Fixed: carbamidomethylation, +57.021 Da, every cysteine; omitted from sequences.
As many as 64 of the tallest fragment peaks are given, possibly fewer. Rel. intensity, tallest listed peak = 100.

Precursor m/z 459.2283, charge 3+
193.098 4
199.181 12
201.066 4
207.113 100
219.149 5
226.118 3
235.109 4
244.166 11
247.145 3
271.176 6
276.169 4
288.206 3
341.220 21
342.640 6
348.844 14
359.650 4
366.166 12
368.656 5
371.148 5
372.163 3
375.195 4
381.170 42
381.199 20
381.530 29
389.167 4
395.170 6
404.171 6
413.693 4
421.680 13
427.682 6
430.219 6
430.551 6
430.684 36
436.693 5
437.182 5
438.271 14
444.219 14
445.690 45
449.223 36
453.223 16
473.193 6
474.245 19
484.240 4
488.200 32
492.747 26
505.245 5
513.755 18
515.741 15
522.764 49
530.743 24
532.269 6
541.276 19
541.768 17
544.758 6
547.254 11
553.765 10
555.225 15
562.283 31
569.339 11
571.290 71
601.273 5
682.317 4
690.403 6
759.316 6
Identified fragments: none
Best hit: not identified
Neutral mass: 1374.663 Da

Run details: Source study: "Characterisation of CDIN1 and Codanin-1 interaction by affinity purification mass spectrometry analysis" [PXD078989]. The origin of the sample is Homo sapiens. The proteins were cleaved with trypsin. Instrument: Q Exactive; fragmentation: HCD.